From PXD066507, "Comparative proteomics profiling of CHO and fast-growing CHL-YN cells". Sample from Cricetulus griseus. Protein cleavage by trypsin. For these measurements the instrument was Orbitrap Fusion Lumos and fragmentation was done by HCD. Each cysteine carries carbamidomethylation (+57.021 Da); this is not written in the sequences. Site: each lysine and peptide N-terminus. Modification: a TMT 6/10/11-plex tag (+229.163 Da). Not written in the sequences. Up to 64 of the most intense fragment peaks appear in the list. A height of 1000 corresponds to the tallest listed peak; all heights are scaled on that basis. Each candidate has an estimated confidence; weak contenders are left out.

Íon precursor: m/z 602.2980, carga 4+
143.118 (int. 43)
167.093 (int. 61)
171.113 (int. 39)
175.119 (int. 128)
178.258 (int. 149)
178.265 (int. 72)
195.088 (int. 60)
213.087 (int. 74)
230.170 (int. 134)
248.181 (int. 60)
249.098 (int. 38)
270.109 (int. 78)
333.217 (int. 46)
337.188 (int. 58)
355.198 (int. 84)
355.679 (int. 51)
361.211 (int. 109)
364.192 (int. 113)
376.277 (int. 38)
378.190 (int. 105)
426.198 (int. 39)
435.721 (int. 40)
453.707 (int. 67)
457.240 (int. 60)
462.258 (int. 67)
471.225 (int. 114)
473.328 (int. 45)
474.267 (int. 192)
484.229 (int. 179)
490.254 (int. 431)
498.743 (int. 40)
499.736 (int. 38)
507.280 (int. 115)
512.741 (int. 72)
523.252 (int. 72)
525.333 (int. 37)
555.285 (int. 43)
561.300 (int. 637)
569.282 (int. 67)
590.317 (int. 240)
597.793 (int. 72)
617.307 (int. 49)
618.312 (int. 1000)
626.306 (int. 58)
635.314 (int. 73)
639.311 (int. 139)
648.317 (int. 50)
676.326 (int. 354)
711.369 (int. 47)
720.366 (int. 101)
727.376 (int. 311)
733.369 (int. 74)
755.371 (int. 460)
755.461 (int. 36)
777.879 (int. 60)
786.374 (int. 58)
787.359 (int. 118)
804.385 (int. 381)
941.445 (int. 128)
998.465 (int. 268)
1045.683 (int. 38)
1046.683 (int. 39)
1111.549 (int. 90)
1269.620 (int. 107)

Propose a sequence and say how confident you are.
#1 MEQHPN(deam)GIGTLGHQDSPTTR 99%

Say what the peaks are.
143.118 = int(GI-CO) | 167.093 = int(GH-CO) | 171.113 = int(GI) | 175.119 = y1+ | 195.088 = int(GH) | 213.087 = int(PN(deam)) | 230.170 = cleaved tag | 270.109 = int(PN(deam)G) | 333.217 = a1+ | 361.211 = b1+ | 378.190 = b4++ | 457.240 = y4-NH3+ | 462.258 = a2+ | 471.225 = y8++ | 474.267 = y4+ | 484.229 = b6++ | 490.254 = b2+ | 499.736 = y9++ | 512.741 = b7++ | 561.300 = y5+ | 569.282 = b8++ | 590.317 = a3+ | 597.793 = b9++ | 618.312 = b3+ | 626.306 = y12-H2O++ | 635.314 = y12++ | 639.311 = b10-H2O++ | 648.317 = b10++ | 676.326 = y6+ | 720.366 = y14++ | 727.376 = a4+ | 733.369 = b12++ | 755.371 = b4+ | 777.879 = y15++ | 786.374 = y7-H2O+ | 787.359 = y7-NH3+ | 804.385 = y7+ | 941.445 = y8+ | 998.465 = y9+ | 1111.549 = y10+ | 1269.620 = y12+